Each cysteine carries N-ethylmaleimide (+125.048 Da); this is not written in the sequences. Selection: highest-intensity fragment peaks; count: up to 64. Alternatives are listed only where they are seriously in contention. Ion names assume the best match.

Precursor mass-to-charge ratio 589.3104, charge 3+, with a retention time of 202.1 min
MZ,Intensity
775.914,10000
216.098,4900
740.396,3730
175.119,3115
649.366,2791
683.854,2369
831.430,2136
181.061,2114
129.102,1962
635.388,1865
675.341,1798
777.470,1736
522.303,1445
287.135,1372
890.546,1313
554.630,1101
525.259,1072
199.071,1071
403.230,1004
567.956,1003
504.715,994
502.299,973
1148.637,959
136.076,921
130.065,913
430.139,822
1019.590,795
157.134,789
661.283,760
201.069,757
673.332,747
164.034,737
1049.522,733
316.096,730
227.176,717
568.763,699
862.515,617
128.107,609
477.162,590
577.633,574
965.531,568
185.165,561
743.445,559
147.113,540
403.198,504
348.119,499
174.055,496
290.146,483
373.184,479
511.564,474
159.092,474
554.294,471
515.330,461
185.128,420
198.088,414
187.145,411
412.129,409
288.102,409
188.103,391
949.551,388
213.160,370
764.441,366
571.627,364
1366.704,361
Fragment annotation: y(1) at 175.119, y(2) at 290.146, y(3) at 403.230, y(4) at 502.299, y(5) at 649.366, y(6) at 777.470, y(7) at 890.546, y(8) at 1019.590, y(9) at 1148.637, y(10) at 1366.704, y(10)++ at 683.854, y(11)++ at 740.396, y(12)++ at 775.914, b(2) at 216.098, b(3) at 287.135, y(10)-NH3++ at 675.341, y(13)-NH3++ at 831.430, b(2)-H2O at 198.088, b(2)-NH3 at 199.071, a(2) at 188.103, int(AL-CO) at 157.134, int(AL) at 185.128, int(VL-CO) at 185.165, int(VL) at 213.160, int(W(diox)E) at 348.119, int(ALW(diox)) at 403.198, int(W(diox)EE) at 477.162, immonium W at 159.092
Candidate: SQALW(diox)EEIKFVLDR
Estimated probability: 90%
Runners-up: none close
Modifications: dioxidation on W5
Calculated monoisotopic mass: 1764.9046 Da
Mass error: +2.7 ppm
Explained intensity: 62%
Bonds covered: 12 of 13
From protein: Exportin-2 (Cse1, Q9XZU1)
Stretches of unproven order: S1-Q2

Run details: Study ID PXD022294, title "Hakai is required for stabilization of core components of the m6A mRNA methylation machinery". Biological source: Drosophila melanogaster. Conditions of this sample: strain: S2R+; material: cells; genotype: control knockdown (lacZ dsRNA). Cleaved with trypsin. Acquisition details: instrument Q Exactive Plus, fragmentation HCD.